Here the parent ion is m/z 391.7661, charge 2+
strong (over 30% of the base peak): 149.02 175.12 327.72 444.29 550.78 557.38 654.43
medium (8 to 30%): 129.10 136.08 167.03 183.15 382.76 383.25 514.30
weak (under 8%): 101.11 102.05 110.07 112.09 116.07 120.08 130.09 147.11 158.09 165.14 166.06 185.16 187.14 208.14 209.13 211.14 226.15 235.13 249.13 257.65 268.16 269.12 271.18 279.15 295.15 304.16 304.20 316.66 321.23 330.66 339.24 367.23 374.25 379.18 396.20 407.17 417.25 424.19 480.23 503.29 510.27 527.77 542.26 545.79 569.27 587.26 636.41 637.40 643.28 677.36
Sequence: KPLGVLR 99%
Modified residues: none
Elemental formula: C36H67N11O8
Calculated monoisotopic mass: 781.5174 Da
Mass error: +0.3 ppm
Bonds covered: 4 of 6
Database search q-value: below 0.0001
Protein: Selenium metabolism protein SsnA (ABID13_000767, A0ABV2FT07)
Position in protein: 360-366
Marked peaks: 101.11 = a1 | 112.09 = R-NH3 immonium | 158.09 = y1-NH3 | 175.12 = y1 | 183.15 = internal PL-CO | 208.14 = b2-H2O | 209.13 = b2-NH3 | 211.14 = internal PL | 226.15 = b2 | 268.16 = internal PLG | 271.18 = y2-NH3 | 321.23 = b3-H2O | 327.72 = y6²⁺ | 339.24 = b3 | 367.23 = internal PLGV | 382.76 = precursor-H2O²⁺ | 383.25 = precursor-NH3²⁺ | 444.29 = y4 | 557.38 = y5 | 637.40 = y6-NH3 | 654.43 = y6

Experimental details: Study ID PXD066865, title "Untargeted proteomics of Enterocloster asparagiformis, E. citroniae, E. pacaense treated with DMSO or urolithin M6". Anaerobic cultures treated 4 h with 50 µM urolithin M6 or DMSO; cells pelleted, PBS-washed, sonicated in Tris/NaCl lysis buffer with protease inhibitors; soluble proteins analysed by untargeted LC-MS/MS on an Orbitrap Fusion. Sample details: material: cell lysate; treatment: vehicle (DMSO); time: 4 h. For digestion, trypsin was used. These spectra were measured on Orbitrap Fusion.